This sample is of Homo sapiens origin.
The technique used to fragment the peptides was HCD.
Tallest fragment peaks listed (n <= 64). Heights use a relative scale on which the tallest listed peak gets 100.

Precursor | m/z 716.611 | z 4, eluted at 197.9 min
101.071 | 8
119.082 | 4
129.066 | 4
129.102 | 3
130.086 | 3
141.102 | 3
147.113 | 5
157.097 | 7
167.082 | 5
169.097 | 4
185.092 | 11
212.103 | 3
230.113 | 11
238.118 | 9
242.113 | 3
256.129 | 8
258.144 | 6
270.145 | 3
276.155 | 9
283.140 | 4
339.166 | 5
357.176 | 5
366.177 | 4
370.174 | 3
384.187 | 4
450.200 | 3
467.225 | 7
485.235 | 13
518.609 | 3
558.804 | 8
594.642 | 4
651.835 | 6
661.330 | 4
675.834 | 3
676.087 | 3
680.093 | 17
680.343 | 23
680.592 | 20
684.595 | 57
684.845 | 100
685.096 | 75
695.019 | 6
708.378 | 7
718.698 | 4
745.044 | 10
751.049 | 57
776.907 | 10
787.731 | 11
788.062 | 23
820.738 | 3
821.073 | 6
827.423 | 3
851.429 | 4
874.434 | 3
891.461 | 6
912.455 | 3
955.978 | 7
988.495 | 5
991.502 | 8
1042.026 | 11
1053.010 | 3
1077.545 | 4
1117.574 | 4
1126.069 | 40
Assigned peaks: y1 = 147.11 | y2 = 276.16 | y9(2+) = 558.80 | y11(2+) = 651.84 | y12(2+) = 708.38 | y13(2+) = 776.91 | y15(2+) = 891.46 | y15(3+) = 594.64 | y16(2+) = 955.98 | y17(2+) = 991.50 | y17(3+) = 661.33 | y18(2+) = 1042.03 | y18(3+) = 695.02 | y19(2+) = 1077.55 | y19(3+) = 718.70 | y20(2+) = 1126.07 | y20(3+) = 751.05 | y22(3+) = 827.42 | y25(3+) = 912.46 | y25(4+) = 684.60 | b2 = 129.07 | b5 = 384.19 | b6 = 485.24 | y1-H2O = 129.10 | y1-NH3 = 130.09 | y2-H2O = 258.14 | b5-H2O = 366.18 | b6-H2O = 467.23 | a2 = 101.07 | internal APS-H2O = 238.12 | internal APS = 256.13 | internal PAT = 270.15 | internal PSAT = 357.18 | y25(4+) isotope = 684.85 | y25(4+) 2nd isotope = 685.10
Best hit: GAPSATQPATAETQHIADQVRSQLEEK (confident, 99%)
Elemental formula: C119H195N37O45
Calculated mass: 2862.4108 Da
Share of listed intensity explained: 71%
From protein: Cystatin-B (CSTB, P04080)
Residues: 4-30
Species: Homo sapiens
Order not shown by the fragments: G1-A2, P3-A5, T13-Q14, A17-D18, Q19-E25